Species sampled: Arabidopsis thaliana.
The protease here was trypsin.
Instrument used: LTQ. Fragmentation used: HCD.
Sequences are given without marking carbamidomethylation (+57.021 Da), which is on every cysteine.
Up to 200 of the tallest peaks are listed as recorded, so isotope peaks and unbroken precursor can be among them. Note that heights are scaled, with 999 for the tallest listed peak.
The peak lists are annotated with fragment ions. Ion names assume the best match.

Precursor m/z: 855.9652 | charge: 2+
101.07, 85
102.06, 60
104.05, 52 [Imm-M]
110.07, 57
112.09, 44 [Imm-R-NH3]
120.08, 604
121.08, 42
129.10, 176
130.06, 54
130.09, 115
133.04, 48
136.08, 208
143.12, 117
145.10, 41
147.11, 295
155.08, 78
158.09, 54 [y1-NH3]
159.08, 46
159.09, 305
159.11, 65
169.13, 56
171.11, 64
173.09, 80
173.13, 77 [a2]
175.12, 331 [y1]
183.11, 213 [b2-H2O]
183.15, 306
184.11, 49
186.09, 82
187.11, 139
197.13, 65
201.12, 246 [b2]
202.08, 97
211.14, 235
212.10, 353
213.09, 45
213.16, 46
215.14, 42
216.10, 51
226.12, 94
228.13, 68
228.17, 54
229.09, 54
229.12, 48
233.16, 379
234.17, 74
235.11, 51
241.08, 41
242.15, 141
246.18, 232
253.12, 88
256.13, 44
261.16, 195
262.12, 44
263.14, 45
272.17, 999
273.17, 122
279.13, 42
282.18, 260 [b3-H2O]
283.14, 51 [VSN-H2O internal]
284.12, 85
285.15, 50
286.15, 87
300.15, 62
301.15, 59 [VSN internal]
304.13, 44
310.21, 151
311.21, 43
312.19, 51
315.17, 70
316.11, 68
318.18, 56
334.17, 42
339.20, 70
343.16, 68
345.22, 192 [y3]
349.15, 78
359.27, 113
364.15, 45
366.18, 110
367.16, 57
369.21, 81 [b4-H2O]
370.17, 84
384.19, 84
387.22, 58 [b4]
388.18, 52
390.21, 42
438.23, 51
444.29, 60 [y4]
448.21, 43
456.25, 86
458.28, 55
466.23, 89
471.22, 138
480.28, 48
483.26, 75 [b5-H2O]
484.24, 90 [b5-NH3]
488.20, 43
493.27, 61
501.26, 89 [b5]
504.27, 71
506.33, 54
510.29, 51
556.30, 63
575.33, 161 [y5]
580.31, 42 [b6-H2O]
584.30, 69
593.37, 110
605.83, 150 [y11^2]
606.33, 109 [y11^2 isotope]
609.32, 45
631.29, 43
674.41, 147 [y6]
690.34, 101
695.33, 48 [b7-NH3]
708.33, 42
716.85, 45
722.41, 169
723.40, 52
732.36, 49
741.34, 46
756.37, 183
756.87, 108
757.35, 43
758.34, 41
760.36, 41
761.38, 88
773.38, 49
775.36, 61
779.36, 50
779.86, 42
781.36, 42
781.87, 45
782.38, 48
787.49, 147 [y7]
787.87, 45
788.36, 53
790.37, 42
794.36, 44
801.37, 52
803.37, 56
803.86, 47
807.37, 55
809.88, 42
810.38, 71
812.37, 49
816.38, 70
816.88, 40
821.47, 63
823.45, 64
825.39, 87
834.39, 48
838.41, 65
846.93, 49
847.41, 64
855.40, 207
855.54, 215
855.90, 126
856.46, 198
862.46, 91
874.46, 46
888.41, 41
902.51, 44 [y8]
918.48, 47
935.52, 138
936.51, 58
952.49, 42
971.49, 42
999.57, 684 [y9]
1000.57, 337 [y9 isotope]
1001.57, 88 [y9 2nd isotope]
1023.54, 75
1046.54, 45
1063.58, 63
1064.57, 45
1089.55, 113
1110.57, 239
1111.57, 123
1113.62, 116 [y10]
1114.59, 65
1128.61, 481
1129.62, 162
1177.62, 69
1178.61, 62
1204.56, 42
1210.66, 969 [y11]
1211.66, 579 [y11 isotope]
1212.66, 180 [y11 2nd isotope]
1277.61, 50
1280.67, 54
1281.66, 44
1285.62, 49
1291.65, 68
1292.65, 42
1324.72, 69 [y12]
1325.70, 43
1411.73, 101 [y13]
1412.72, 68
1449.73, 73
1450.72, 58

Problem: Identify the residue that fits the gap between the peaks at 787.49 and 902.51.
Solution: The residue mass of aspartate (D) is 115.03, which matches the gap of 115.02.

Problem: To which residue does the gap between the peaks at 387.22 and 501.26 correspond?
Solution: The gap amounts to 114.04; the matching residue is asparagine (N) at residue mass 114.04.

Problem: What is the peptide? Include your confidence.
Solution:
1. ISVSNPNPDIVMVGIR (prob. 99%)
Apparently also in the isolation window: SSFNGMSQLAWEVEK, 2+, precursor 856.90. Ions: y1 147.11, y4 504.27, y5 690.34, y6 761.38, y7 874.46, y9 1089.55, y11 1277.61